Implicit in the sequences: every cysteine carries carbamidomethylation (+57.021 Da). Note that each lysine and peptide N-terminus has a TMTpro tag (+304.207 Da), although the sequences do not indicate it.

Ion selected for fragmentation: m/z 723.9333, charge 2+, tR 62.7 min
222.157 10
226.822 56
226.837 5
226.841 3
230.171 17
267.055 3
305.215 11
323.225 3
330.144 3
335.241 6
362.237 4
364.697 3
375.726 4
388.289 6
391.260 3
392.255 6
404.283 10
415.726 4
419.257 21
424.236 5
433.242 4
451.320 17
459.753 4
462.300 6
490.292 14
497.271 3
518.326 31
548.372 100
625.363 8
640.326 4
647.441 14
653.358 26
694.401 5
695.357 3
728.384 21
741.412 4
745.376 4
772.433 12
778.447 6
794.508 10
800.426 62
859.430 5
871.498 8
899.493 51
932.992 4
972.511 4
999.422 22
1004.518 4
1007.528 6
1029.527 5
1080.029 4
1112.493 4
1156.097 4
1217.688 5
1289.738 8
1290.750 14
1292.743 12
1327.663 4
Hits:
1. NAYFVPK	99%
Modified residues: only the fixed ones; Chemical formula: C57[13C]14H109N11[15N]4O16; Calculated monoisotopic mass: 1445.8528 Da; Precursor error: -0.5 ppm; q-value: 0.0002; Order not fixed by the main ion series: none
Peak annotations: 305.215 -> tag ion, 391.260 -> a1, 419.257 -> b1, 451.320 -> y1, 462.300 -> a2, 490.292 -> b2, 548.372 -> y2, 625.363 -> a3, 647.441 -> y3, 653.358 -> b3, 772.433 -> a4, 794.508 -> y4, 800.426 -> b4, 871.498 -> a5, 899.493 -> b5

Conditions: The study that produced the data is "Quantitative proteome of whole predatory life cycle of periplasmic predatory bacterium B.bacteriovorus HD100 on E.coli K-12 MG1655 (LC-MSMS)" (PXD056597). This one is from Bdellovibrio bacteriovorus HD100. Experimental condition: strain: HD100 and K-12 MG1655; material: cell pellet; genotype: wild type; medium: Ca/HEPES buffer. Proteins were digested with trypsin. Data were collected on Orbitrap Fusion Lumos.